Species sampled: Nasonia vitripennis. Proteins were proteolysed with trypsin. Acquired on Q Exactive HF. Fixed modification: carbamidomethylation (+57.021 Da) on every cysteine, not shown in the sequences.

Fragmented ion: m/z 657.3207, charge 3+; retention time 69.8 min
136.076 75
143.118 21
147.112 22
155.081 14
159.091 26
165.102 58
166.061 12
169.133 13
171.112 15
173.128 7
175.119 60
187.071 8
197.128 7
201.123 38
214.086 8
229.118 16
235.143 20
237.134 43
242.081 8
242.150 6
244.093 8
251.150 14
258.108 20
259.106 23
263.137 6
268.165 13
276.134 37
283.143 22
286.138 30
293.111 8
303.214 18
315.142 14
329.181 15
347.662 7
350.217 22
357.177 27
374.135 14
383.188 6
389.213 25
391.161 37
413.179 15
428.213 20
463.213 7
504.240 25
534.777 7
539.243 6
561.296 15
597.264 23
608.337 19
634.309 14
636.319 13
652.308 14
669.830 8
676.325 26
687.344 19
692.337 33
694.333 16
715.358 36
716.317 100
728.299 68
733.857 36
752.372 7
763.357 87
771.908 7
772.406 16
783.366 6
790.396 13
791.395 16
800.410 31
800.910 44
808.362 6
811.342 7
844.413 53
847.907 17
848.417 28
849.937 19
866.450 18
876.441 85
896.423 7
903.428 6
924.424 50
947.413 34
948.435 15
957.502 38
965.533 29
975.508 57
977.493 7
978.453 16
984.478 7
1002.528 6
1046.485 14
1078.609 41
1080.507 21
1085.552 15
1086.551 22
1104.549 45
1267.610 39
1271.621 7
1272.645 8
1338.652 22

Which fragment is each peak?
y1 (175.119); y2 (303.214); y4 (561.296); y5 (676.325); y6 (763.357); y7 (876.441); y8 (975.508); y9 (1104.549); y10 (1267.610); y10²⁺ (634.309); y11 (1338.652); y11²⁺ (669.830); y13²⁺ (733.857); y14²⁺ (790.396); y15²⁺ (847.907); b2 (276.134); b3 (391.161); b4 (504.240); y8-H2O (957.502); y9-H2O (1086.551); y16-NH3²⁺ (903.428); b2-NH3 (259.106); b3-NH3 (374.135); internal LGA (242.150); internal DLG (286.138); internal QDL (357.177); Y immonium (136.076)

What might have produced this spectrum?
FQDLGAAYEVLSDEEKR (0.99)

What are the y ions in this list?
y1, y2, y4, y5, y6, y7, y8, y9, y10, y11, y13, y14 and y15.